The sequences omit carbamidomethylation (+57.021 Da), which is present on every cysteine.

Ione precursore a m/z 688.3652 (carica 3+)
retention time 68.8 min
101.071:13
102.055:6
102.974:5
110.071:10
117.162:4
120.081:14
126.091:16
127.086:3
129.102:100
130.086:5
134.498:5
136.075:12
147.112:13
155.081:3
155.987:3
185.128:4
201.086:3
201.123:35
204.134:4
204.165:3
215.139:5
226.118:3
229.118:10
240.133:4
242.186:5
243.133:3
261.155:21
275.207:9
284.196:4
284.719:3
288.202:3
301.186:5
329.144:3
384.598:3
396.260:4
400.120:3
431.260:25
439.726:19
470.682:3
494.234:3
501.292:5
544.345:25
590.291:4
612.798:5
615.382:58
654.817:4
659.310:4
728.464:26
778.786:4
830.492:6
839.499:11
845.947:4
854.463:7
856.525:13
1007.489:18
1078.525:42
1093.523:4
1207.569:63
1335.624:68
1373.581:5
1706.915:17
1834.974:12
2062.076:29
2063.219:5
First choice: DLQHRLDEAEQLALK[Acetyl]GGK
ID confidence: uncertain, 50%
Could also be: DLQHRLDEAEQIALK[Acetyl]GGK (uncertain, 50%)
The sequence fits with Ile and with Leu.
Neutral mass: 2062.074 Da
Peak annotations (top candidate): {"147.112": "y1", "204.134": "y2", "261.155": "y3", "431.260": "y4", "544.345": "y5", "615.382": "y6", "728.464": "y7", "856.525": "y8", "1706.915": "y15", "1834.974": "y16", "229.118": "b2", "494.234": "b4", "439.726": "b7++", "1007.489": "b8", "1078.525": "b9", "1207.569": "b10", "1335.624": "b11", "129.102": "y1-H2O", "130.086": "y1-NH3", "839.499": "y8-NH3", "659.310": "b11-H2O++", "201.123": "a2", "185.128": "internal-LA", "201.086": "internal-EA", "284.196": "internal-LK[Acetyl]", "329.144": "internal-AEQ", "101.071": "imm Q", "102.055": "imm E", "110.071": "imm H", "126.091": "imm K(ac)-NH3"}

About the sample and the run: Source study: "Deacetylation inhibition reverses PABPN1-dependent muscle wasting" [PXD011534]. The sample is from Mus musculus. Muscle protein reduced (DTT), alkylated (IAA), trypsin-digested; acetyl-lysine peptides enriched with PTMScan immunoaffinity beads, C18 cleanup; one-hour gradient on Q Exactive HF, technical duplicates. The proteins were cleaved with trypsin.